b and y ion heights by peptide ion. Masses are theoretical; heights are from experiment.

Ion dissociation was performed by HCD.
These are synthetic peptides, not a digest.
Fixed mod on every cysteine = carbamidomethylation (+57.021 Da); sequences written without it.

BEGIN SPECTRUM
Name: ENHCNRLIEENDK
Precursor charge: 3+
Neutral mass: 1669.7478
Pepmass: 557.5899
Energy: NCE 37
#m/z Abundance assignment
147.11 100 y1
645.81 91 y10^2
262.14 66 y2
634.27 44 y5
714.34 42 y11^2
376.18 35 y3
565.79 29 y9^2
583.77 27 b9^2
381.15 26 b3
505.23 25 y4
747.35 22 y6
406.17 19 b6^2
462.71 18 b7^2
519.25 15 b8^2
244.09 13 b2
860.44 8 y7
648.29 7 b10^2
705.31 6 b11^2
762.83 6 b12^2
1166.54 5 b9
1290.61 5 y10
1037.49 5 b8
508.77 5 y8^2
771.36 5 y12^2
811.33 3 b6
END SPECTRUM

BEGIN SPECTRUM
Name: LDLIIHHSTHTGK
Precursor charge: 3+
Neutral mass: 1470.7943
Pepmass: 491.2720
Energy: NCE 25
#m/z Abundance assignment
622.35 100 y11^2
679.86 96 y12^2
565.81 37 y10^2
509.26 35 y9^2
229.12 29 b2
452.72 16 y8^2
342.20 13 b3
767.38 10 y7
904.44 6 y8
630.32 6 y6
384.19 5 y7^2
305.18 4 y3
204.13 3 y2
455.29 3 b4
1017.52 2 y9
442.24 2 y4
543.29 1 y5
663.35 1 b12^2
147.11 1 y1
705.43 1 b6
465.26 1 b8^2
315.66 1 y6^2
421.75 1 b7^2
584.32 1 b10^2
568.37 1 b5
END SPECTRUM

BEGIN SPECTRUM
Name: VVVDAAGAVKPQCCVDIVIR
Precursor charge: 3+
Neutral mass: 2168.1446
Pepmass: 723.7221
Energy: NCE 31
#m/z Abundance assignment
199.14 100 b2
1259.62 95 y10
807.93 92 y14^2
936.48 80 y17^2
986.01 78 y18^2
843.44 51 y15^2
694.36 50 y11^2
878.96 48 y16^2
630.32 34 y10^2
175.12 29 y1
779.42 28 y13^2
500.36 19 y4
743.90 16 y12^2
1035.55 15 y19^2
648.34 11 b13^2
1387.72 10 y11
298.21 9 b3
413.24 9 b4
484.28 9 b5
1034.51 8 y8
835.41 7 b16^2
615.38 7 y5
288.20 6 y2
387.27 6 y3
555.31 5 b6
END SPECTRUM

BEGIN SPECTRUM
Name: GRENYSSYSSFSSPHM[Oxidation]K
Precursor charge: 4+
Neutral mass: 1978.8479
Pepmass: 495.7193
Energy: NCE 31
#m/z Abundance assignment
457.22 100 b4
702.32 68 y6
620.28 60 b5
528.26 58 y4
512.23 54 y9^2
794.34 33 b7
294.15 33 y2
1023.46 32 y9
147.11 30 y1
615.29 29 y5
431.21 29 y3
849.39 28 y7
468.72 27 y8^2
936.42 24 y8
425.20 20 y7^2
707.31 19 b6
637.28 17 y11^2
680.80 8 y12^2
593.76 7 y10^2
343.17 6 b3
354.16 6 b6^2
308.15 5 y5^2
264.63 5 y4^2
END SPECTRUM

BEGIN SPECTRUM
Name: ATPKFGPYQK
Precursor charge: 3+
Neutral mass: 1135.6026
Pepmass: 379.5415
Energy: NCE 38
#m/z Abundance assignment
147.11 100 y1
173.09 59 b2
592.31 43 y5
739.38 41 y6
535.29 35 y4
275.17 33 y2
438.23 31 y3
867.47 16 y7
434.24 4 y7^2
398.24 2 b4
END SPECTRUM

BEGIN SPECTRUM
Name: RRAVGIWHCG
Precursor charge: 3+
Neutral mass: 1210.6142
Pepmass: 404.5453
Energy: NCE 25
#m/z Abundance assignment
488.78 100 b8^2
236.07 40 y2
420.25 13 b7^2
839.50 6 b7
373.13 4 y3
559.21 3 y4
327.21 3 b6^2
313.21 2 b2
653.42 2 b6
729.31 2 y6
270.67 1 b5^2
157.11 1 b2^2
END SPECTRUM

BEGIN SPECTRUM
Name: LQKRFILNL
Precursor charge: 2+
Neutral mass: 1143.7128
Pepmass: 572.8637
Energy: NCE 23
#m/z Abundance assignment
516.32 100 y8^2
899.58 91 b7
507.32 77 b8^2
246.14 75 y2
450.29 47 b7^2
359.23 44 y3
903.58 42 y7
786.50 42 b6
242.15 33 b2
775.48 13 y6
393.75 9 b6^2
132.10 9 y1
452.29 9 y7^2
END SPECTRUM

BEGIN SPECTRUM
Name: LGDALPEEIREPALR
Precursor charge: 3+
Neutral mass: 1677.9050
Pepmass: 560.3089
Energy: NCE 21
#m/z Abundance assignment
605.33 100 y10^2
783.42 32 y14^2
754.91 26 y13^2
661.88 19 y11^2
470.26 15 b5
697.39 13 y12^2
357.18 11 b4
171.11 8 b2
286.14 7 b3
427.76 2 y7^2
556.81 1 y9^2
696.36 1 b7
696.36 1 b13^2
492.29 1 y8^2
175.12 1 y1
456.29 1 y4
612.32 1 b11^2
371.22 1 y6^2
825.40 1 b8
547.80 1 b10^2
567.31 1 b6
585.34 1 y5
END SPECTRUM

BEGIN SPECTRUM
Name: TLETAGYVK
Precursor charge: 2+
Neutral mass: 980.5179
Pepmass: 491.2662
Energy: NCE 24
#m/z Abundance assignment
767.39 100 y7
215.14 39 b2
638.35 24 y6
537.30 7 y5
344.18 5 b3
466.27 5 y4
880.48 4 y8
440.74 4 y8^2
147.11 3 y1
246.18 2 y2
445.23 1 b4
409.24 1 y3
384.20 1 y7^2
736.35 1 b7
516.27 1 b5
END SPECTRUM

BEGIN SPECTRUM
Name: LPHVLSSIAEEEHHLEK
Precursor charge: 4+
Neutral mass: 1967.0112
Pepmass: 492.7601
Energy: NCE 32
#m/z Abundance assignment
561.26 100 y9^2
447.27 27 b4
525.75 26 y8^2
734.42 18 b7
147.11 18 y1
921.44 18 y7
348.20 16 b3
663.36 15 y5
617.81 14 y10^2
560.36 13 b5
276.16 12 y2
792.40 11 y6
1121.52 11 y9
461.22 10 y7^2
389.24 10 y3
1050.49 9 y8
704.84 8 y12^2
661.32 8 y11^2
618.98 7 y16^3
586.63 7 y15^3
761.38 6 y13^2
810.92 6 y14^2
647.39 5 b6
396.70 4 y6^2
211.14 3 b2
374.51 3 y9^3
224.14 2 b4^2
332.18 2 y5^2
879.44 2 y15^2
367.71 1 b7^2
1234.61 1 y10
324.20 1 b6^2
END SPECTRUM